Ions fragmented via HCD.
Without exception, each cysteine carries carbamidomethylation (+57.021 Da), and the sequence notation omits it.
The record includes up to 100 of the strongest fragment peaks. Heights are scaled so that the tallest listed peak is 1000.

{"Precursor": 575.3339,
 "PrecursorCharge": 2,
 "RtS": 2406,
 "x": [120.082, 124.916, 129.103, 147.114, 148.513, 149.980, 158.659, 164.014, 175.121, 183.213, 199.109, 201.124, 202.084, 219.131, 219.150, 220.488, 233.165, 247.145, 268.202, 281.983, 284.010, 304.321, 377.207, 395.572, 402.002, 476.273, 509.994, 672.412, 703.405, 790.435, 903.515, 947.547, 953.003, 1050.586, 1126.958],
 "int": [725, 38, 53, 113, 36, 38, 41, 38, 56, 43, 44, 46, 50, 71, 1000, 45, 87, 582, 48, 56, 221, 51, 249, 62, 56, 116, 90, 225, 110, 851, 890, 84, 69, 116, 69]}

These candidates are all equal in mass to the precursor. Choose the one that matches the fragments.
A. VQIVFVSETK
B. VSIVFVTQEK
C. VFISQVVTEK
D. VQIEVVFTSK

Candidate C. Ion matches (b and y): 3 for A, 2 for B, 8 for C and 2 for D.

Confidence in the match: 99%
Peak assignments:
Imm-F 120.082
y1-H2O 129.103
y1 147.114
int. IS 201.124
a2 219.150
b2 247.145
y3 377.207
y4 476.273
y6 703.405
y7 790.435
y8 903.515
y9 1050.586